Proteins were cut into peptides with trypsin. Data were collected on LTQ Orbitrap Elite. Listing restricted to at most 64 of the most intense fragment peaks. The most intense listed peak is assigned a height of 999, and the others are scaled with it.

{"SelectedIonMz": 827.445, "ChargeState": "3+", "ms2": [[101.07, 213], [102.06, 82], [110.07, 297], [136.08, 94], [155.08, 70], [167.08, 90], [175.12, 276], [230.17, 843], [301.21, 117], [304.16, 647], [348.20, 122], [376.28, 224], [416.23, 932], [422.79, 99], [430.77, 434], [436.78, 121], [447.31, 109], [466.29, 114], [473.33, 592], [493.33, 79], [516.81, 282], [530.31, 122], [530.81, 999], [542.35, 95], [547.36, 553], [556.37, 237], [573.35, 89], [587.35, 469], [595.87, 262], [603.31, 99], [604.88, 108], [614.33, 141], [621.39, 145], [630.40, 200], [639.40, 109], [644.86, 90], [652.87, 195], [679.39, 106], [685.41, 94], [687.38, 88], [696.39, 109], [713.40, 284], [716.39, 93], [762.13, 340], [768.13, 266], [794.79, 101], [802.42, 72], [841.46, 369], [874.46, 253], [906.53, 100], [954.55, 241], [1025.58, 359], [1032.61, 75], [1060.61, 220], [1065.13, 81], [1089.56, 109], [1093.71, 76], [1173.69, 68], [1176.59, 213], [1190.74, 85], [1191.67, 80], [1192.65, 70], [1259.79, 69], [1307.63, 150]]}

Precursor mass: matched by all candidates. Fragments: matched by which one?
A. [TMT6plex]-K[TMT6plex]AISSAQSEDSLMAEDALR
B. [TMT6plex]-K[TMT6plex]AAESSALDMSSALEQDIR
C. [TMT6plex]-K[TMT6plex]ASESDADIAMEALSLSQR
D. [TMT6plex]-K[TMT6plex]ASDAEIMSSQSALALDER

D, sequence [TMT6plex]-K[TMT6plex]ASDAEIMSSQSALALDER.

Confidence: 99%
Peak identities: imm. Q 101.07 | imm. E 102.06 | y1 175.12 | intact tag 230.17 | y2 304.16 | b4^2+ 430.77 | b5^2+ 466.29 | b6^2+ 530.81 | b7^2+ 587.35 | y5 603.31 | b8^2+ 652.87 | b9-H2O^2+ 687.38 | b9^2+ 696.39 | y6 716.39 | y8 874.46 | a6 1032.61 | b6 1060.61 | y10 1089.56 | b7 1173.69 | y11 1176.59 | y12 1307.63